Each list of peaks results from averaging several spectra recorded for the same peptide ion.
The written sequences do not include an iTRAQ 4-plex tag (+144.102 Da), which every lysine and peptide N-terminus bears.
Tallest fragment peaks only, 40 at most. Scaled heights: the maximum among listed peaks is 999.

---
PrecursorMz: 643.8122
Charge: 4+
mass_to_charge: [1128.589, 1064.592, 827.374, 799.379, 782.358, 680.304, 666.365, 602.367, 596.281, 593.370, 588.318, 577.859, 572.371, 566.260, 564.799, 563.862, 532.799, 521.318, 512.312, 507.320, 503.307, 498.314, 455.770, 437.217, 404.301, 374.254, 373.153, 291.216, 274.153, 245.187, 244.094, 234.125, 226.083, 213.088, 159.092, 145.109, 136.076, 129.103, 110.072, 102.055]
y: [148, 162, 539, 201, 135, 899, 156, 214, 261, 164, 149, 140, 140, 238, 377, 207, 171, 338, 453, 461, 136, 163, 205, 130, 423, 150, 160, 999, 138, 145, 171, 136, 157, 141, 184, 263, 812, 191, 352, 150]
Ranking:
1. EYENFVENFQPDLHDIM[Oxidation]K [90%]
Elemental formula: C110[13C]6H170N26[15N]2O36S; Share of listed intensity explained: 61%; Order not shown by the fragments: V6-Q10, P11-H14, D15-M17
Assigned peaks:
m/z 291.216: y1
m/z 666.365: y4
m/z 1128.589: y8
m/z 564.799: y8++
m/z 274.153: b1
m/z 437.217: b2
m/z 566.260: b3
m/z 680.304: b4
m/z 827.374: b5
m/z 374.254: y2-CH4SO
m/z 602.367: y4-CH4SO
m/z 1064.592: y8-CH4SO
m/z 532.799: y8-CH4SO++
m/z 799.379: a5
m/z 213.088: internal PD
m/z 226.083: internal EN-H2O
m/z 244.094: internal EN
m/z 102.055: E immonium
m/z 110.072: H immonium
m/z 136.076: Y immonium
m/z 145.109: tag ion

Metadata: The sample material stems from Plasmodium falciparum. The fragments were produced by HCD.